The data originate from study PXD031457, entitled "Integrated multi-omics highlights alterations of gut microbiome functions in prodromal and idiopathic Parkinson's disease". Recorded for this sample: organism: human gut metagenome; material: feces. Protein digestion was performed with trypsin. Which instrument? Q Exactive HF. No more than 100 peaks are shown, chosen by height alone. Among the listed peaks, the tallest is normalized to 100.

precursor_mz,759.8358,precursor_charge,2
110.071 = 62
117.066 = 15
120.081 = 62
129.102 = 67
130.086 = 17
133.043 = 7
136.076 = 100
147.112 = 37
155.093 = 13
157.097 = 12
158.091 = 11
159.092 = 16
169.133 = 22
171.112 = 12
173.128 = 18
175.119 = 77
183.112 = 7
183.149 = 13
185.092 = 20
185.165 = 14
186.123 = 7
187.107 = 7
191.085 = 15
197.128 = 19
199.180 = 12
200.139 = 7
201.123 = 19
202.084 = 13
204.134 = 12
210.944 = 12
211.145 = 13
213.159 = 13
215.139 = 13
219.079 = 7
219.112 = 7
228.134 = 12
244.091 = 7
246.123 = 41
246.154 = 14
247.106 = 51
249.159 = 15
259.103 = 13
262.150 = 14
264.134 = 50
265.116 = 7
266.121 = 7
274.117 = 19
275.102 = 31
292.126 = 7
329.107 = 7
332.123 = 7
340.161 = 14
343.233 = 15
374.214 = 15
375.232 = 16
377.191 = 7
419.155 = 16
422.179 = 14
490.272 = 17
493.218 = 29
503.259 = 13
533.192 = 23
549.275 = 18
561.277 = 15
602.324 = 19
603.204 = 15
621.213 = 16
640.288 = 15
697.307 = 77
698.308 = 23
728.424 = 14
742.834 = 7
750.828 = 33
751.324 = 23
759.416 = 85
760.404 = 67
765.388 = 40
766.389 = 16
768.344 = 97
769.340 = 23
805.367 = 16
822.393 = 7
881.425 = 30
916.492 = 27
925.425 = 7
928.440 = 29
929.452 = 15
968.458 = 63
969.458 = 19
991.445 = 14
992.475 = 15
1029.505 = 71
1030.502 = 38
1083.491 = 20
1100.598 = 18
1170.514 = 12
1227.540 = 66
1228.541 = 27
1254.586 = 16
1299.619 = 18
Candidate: QYGSDSLAGFAC(cam)SR - very high
Mods: carbamidomethylation on C12; Elemental formula: C63H95N19O23S; Theoretical neutral mass: 1517.6569 Da; Mass error: +0.1 ppm; Matched intensity: 44%; Order taken from the database: Q1-Y2
Assignments:
* 120.08 = immonium F
* 133.04 = immonium C(cam)
* 136.08 = immonium Y
* 158.09 = y1-NH3
* 173.13 = int SL-CO
* 175.12 = y1
* 183.11 = int SL-H2O
* 201.12 = int SL
* 219.11 = int FA
* 262.15 = y2
* 264.13 = a2
* 274.12 = b2-H2O
* 275.10 = b2-NH3
* 292.13 = b2
* 332.12 = b3-NH3
* 419.16 = b4-NH3
* 422.18 = y3
* 493.22 = y4
* 533.19 = b5-H2O
* 621.21 = b6-NH3
* 640.29 = y5
* 697.31 = y6
* 698.31 = y6 13C
* 750.83 = parent-H2O++
* 751.32 = parent-H2O++ 13C
* 768.34 = y7
* 769.34 = y7 13C
* 881.43 = y8
* 968.46 = y9
* 969.46 = y9 13C
* 1083.49 = y10
* 1170.51 = y11
* 1227.54 = y12
* 1228.54 = y12 13C